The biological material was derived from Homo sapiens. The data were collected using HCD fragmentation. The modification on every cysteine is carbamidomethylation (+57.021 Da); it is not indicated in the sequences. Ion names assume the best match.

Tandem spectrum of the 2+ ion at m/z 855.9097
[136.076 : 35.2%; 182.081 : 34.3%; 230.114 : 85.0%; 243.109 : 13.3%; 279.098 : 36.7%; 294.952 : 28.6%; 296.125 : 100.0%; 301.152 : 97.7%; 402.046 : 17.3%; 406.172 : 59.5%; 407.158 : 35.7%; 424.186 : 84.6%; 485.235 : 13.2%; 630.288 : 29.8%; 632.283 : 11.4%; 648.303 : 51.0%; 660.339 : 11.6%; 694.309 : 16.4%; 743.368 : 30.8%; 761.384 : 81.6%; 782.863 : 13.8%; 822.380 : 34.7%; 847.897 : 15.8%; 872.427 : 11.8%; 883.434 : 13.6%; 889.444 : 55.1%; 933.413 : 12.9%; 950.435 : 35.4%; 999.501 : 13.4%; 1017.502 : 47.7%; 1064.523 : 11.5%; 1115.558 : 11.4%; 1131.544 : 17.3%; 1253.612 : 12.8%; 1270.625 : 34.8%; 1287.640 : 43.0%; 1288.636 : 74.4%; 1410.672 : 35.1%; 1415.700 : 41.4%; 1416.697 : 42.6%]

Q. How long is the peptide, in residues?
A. It has 15 residues.

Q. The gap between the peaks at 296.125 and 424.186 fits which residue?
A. The match is glutamine (Q): gap 128.061, residue mass 128.059.

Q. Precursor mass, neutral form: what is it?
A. 1709.805 Da. Working: subtract the proton mass 1.00728 from the m/z, then multiply by 2.

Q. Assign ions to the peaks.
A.
- Imm-Y, 136.08
- y1, 182.08
- b2, 230.11
- internal QN, 243.11
- y2-NH3, 279.10
- y2, 296.13
- b3, 301.15
- y3-H2O, 406.17
- y3-NH3, 407.16
- y3, 424.19
- b5, 485.24
- b6-H2O, 630.29
- b6, 648.30
- y6, 694.31
- b7-H2O, 743.37
- b7, 761.38
- y7, 822.38
- b8-NH3, 872.43
- b8, 889.44
- y8-NH3, 933.41
- y8, 950.44
- b9-H2O, 999.50
- b9, 1017.50
- b10, 1131.54
- b12-NH3, 1270.63
- b12, 1287.64
- y12, 1410.67
- b13, 1415.70
- b13 M+1, 1416.70

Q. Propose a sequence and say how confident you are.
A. TQAPSYLQQNGVQNY (99%)

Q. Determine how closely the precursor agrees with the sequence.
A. +2.3 ppm, based on a calculated m/z of 855.9077.

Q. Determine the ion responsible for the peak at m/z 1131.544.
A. m/z 1131.544: b10, the first 10 residues (TQAPSYLQQN), charge 1+.

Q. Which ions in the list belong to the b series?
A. b2, b3, b5, b6, b7, b8, b9, b10, b12 and b13.

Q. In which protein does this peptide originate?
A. Cullin-5 (CUL5, Q93034), residues 216 to 230.